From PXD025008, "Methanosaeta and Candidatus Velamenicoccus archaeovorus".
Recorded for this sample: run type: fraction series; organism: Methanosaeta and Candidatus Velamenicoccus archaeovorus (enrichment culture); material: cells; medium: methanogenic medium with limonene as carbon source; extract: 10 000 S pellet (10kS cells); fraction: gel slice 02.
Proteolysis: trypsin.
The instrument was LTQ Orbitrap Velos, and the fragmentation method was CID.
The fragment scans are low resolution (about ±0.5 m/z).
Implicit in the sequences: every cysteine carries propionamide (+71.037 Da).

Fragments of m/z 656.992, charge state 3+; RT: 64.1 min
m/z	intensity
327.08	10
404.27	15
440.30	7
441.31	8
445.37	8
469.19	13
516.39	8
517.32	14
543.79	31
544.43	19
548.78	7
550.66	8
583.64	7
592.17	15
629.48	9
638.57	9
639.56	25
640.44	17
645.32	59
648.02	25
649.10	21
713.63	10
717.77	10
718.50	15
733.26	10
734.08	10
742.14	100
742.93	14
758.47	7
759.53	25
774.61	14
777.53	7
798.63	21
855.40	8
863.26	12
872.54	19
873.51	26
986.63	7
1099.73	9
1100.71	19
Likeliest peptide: EDEIGELSHSLNQLTQR - 99%
PTMs: none
Molecular formula: C81H133N25O32
Calculated mass: 1967.9548 Da
Matched intensity: 58%
Cleavages seen: 11 of 16
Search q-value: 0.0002
Residues the ladder does not order: E1-D2, E6-L7, H9-S10, T15-R17
Peak annotations: y3 at 404.27, y4 at 517.32, y5 at 645.32, y6 at 759.53, y7 at 872.54, y9²⁺ at 548.78, y10²⁺ at 592.17, y12²⁺ at 713.63, y13²⁺ at 742.14, y14²⁺ at 798.63, y15²⁺ at 863.26, b5 at 544.43, b8 at 873.51, b4-H2O at 469.19, b14-H2O²⁺ at 774.61, a5 at 516.39, a7 at 758.47, b8-H2O or y7-NH3 at 855.40